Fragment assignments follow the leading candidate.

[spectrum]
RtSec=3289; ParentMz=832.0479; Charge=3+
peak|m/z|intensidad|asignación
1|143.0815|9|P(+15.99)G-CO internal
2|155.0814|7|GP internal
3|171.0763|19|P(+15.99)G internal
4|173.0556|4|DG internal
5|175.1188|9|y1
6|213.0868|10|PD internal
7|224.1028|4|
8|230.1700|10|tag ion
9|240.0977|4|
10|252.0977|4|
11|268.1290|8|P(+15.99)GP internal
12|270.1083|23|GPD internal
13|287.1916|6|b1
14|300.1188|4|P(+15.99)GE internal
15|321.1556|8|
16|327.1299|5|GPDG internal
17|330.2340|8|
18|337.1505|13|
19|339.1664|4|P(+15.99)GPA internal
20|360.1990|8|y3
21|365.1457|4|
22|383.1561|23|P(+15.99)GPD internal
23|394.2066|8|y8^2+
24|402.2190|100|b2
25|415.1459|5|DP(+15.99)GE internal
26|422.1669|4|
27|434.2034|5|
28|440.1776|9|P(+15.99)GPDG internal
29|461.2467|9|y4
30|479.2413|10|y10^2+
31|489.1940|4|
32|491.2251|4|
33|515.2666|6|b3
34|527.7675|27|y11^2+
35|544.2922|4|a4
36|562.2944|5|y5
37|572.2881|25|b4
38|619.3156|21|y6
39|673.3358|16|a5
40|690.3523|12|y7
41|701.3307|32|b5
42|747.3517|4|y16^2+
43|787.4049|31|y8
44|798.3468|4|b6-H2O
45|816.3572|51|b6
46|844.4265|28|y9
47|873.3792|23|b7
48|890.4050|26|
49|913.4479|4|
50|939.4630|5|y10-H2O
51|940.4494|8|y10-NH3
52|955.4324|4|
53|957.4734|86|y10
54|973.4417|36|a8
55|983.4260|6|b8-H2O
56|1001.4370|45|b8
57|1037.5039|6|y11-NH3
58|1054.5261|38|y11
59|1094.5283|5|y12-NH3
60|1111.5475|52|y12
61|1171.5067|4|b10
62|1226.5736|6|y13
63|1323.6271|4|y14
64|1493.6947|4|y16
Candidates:
1. (+229.16)-GDP(+15.99)GEDGQP(+15.99)GPDGPP(+15.99)GPAGTTGQR (75%)
Precursor neutral mass: 2493.122 Da

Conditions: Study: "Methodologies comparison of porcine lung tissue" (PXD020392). The sample originates from Sus scrofa domesticus. The enzyme used for digestion was trypsin. Run on Orbitrap Fusion Lumos, fragmented with HCD.